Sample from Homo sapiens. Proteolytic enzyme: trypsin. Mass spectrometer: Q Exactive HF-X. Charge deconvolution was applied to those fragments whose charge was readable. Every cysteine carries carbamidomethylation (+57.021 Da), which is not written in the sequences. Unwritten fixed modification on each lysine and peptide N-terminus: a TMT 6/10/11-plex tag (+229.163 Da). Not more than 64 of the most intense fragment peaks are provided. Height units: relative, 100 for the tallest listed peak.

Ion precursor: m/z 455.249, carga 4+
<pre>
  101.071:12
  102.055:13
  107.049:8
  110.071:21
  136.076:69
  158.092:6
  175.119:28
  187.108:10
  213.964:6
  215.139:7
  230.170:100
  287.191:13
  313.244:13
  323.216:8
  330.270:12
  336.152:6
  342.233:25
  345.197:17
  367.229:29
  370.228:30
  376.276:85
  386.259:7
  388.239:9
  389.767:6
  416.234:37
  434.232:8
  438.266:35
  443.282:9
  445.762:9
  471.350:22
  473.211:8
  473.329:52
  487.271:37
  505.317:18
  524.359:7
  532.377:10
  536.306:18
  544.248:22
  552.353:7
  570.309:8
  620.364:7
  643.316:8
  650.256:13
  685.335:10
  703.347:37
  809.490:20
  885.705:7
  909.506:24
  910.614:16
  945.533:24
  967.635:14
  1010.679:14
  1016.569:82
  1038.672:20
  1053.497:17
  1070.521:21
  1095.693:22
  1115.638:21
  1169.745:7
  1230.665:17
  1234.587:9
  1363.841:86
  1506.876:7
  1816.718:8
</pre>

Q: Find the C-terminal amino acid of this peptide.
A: Lysine, symbol K.

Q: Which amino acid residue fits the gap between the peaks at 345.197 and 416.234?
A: The step is 71.037; alanine (A) has residue mass 71.037 and matches it.

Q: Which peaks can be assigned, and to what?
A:
230.17 → whole tag
345.20 → b1
376.28 → y1
388.24 → a2
416.23 → b2
473.21 → internal-SRND
473.33 → y2
487.27 → b3
570.31 → b4-H2O
685.34 → b5-H2O
703.35 → b5
945.53 → y6
1016.57 → y7
1115.64 → y8
1230.67 → y9

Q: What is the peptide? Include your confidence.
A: DAATDVASRNDPK
Estimated probability: 99%